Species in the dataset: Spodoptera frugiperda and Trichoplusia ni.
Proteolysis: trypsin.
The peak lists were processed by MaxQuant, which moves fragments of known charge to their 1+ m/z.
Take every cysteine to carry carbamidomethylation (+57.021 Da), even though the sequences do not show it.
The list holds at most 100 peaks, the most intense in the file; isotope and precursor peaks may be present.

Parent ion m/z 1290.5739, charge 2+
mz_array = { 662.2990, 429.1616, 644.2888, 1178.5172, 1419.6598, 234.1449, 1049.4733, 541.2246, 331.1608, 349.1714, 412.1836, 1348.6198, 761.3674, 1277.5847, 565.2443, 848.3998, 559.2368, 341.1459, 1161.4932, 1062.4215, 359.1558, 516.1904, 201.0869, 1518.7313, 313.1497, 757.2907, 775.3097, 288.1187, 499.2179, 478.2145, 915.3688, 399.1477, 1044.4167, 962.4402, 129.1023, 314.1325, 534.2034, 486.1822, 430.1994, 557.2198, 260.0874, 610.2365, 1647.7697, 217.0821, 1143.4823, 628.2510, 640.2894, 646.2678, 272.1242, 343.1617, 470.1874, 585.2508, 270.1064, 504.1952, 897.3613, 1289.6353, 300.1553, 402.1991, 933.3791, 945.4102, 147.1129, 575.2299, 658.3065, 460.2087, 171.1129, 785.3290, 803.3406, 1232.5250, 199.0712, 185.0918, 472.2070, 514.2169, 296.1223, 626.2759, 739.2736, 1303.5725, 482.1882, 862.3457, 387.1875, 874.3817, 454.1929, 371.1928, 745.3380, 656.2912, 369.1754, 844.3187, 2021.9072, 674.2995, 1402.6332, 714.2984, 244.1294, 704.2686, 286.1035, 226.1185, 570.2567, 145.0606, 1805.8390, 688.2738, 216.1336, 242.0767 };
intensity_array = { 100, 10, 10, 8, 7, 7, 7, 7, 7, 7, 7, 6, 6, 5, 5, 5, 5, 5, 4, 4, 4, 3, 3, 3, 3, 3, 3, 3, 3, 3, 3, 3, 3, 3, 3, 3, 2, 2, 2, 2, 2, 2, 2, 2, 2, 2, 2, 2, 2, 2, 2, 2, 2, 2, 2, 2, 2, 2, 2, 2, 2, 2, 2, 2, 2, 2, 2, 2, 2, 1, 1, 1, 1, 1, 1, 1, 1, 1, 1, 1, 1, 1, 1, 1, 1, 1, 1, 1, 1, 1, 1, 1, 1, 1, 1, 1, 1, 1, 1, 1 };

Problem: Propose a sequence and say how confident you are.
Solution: SN[+0.9840]GVAESESAEVAAVESNSVPSEDSK
Assignment confidence: 95%

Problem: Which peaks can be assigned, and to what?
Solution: 147.1129 [y1] | 234.1449 [y2] | 349.1714 [y3] | 478.2145 [y4] | 565.2443 [y5] | 662.2990 [y6] | 761.3674 [y7] | 848.3998 [y8] | 962.4402 [y9] | 1049.4733 [y10] | 1178.5172 [y11] | 1277.5847 [y12] | 1348.6198 [y13] | 1419.6598 [y14] | 1518.7313 [y15] | 1647.7697 [y16] | 1805.8390 [y18] | 2021.9072 [y20] | 260.0874 [b3] | 359.1558 [b4] | 559.2368 [b6] | 646.2678 [b7] | 775.3097 [b8] | 862.3457 [b9] | 933.3791 [b10] | 1062.4215 [b11] | 1161.4932 [b12] | 1232.5250 [b13] | 1303.5725 [b14] | 1402.6332 [b15] | 129.1023 [y1-H2O] | 216.1336 [y2-H2O] | 331.1608 [y3-H2O] | 460.2087 [y4-H2O] | 644.2888 [y6-H2O] | 945.4102 [y9-NH3] | 242.0767 [b3-H2O] | 341.1459 [b4-H2O] | 412.1836 [b5-H2O] | 541.2246 [b6-H2O] | 628.2510 [b7-H2O] | 915.3688 [b10-H2O] | 1044.4167 [b11-H2O] | 1143.4823 [b12-H2O] | 171.1129 [int. VA] | 185.0918 [int. PS] | 199.0712 [int. ES-H2O] | 201.0869 [int. AE] | 217.0821 [int. ES] | 270.1064 [int. AES-H2O] | 272.1242 [int. N[+0.9840]GV] | 288.1187 [int. AES] | 296.1223 [int. PSE-H2O] | 300.1553 [int. VAE] | 314.1325 [int. PSE] | 343.1617 [int. N[+0.9840]GVA] | 371.1928 [int. AEVA] | 387.1875 [int. VAES] | 429.1616 [int. PSED] | 516.1904 [int. PSEDS]